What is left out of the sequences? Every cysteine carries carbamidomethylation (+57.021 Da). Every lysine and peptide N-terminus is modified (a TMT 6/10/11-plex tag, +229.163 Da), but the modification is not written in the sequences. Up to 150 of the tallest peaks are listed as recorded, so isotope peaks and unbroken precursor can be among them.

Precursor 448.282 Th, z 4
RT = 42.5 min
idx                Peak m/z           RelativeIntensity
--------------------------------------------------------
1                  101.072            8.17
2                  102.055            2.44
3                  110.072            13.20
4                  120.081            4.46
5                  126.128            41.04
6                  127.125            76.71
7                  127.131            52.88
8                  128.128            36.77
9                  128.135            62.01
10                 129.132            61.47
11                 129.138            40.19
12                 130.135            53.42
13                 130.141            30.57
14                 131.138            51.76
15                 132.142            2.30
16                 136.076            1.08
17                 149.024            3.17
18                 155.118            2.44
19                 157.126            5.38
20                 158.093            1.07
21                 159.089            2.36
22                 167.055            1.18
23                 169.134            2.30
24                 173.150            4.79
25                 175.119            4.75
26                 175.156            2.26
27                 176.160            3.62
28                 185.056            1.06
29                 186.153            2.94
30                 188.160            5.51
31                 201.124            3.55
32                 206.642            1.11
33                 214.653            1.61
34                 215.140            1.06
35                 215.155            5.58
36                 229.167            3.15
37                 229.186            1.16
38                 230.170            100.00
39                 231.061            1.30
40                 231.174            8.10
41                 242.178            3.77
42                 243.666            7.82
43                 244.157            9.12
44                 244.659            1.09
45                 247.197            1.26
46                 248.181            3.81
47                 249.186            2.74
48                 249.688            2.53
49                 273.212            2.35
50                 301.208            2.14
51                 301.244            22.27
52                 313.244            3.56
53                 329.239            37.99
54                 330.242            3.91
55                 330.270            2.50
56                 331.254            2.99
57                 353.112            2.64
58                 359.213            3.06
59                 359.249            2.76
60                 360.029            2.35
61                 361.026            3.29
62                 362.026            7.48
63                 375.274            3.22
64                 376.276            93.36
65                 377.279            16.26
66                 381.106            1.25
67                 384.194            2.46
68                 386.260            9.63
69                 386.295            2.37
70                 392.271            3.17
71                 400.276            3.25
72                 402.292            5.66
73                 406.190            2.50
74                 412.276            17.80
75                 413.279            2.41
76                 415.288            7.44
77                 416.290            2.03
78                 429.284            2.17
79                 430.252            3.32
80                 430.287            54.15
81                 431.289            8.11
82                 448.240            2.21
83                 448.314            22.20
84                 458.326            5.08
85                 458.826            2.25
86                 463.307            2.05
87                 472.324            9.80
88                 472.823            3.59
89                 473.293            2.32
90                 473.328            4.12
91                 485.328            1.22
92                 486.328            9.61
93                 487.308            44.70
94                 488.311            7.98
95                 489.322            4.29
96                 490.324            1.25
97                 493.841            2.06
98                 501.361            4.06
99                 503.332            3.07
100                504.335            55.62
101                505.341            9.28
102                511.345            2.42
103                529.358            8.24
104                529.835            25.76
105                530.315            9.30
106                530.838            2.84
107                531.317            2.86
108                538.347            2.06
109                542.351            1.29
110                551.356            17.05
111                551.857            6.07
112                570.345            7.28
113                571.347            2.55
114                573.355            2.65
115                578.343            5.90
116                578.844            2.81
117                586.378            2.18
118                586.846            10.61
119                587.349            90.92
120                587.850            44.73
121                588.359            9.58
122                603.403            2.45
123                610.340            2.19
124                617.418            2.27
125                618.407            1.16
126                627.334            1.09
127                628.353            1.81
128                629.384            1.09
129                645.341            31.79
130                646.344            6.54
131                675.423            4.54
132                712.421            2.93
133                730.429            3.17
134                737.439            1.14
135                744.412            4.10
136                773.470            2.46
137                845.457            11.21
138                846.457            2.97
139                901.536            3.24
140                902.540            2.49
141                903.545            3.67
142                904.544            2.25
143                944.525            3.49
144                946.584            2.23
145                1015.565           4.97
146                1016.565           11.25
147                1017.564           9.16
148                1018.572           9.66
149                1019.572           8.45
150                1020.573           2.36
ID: VTVGKDDIQK [99%]
Modifications: only the fixed ones
Monoisotopic mass: 1789.0918 Da
Intensity explained: 78%
Bond coverage: 9 of 9
Protein match: Myosin-11 (Myh11, O08638)
Protein positions: 69-78
Taxon: Mus musculus
Measured neutral mass: 1789.099 Da
Stretches of unproven order: none
Annotation: y1 +K 376.276 | y2 +Q 504.335 | y3 +I 617.418 | b1 +V 329.239 | b2 +T 430.287 | b3 +V 529.358 | b4 +G 586.378 | b5^2 +K 472.324 | b6^2 +D 529.835 | b7^2 +D 587.349 | y1-NH3 359.249 | y2-H2O 486.328 | y2-NH3 487.308 | y2-NH3^2 244.157 | b2-H2O 412.276 | b3-H2O 511.345 | b7-H2O^2 578.343 | a1 301.244 | a2 402.292 | a3 501.361 | internal-TV 201.124 | internal-DD 231.061 | internal-GK 415.288 | internal-KD 473.293 | internal-GKD 530.315 | internal-VGKD 629.384 | internal-GKDD 645.341 | immonium Q 101.072 | whole tag 230.170 | tag reporter 126.128 | tag reporter 127.125 | tag reporter 127.131 | tag reporter 128.128 | tag reporter 128.135 | tag reporter 129.132 | tag reporter 129.138 | tag reporter 130.135 | tag reporter 130.141 | tag reporter 131.138 | tag reporter+i 132.142 | whole tag+i 231.174 | y2-NH3^2+i 244.659 | b1+i 330.242 | y1+i 377.279 | b2-H2O+i 413.279 | internal-GK+i 416.290 | b2+i 431.289 | b5^2+i 472.823 | b5^2+2i 473.328 | y2-NH3+i 488.311 | y2+i 505.341 | internal-GKD+i 531.317 | b7-H2O^2+i 578.844 | b7^2+i 587.850 | internal-GKDD+i 646.344

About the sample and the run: Source organism: Mus musculus. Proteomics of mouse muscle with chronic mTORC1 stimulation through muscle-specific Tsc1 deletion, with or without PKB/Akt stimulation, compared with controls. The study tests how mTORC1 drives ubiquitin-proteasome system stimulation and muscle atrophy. Cleavage enzyme: trypsin. For these measurements the instrument was Q Exactive HF.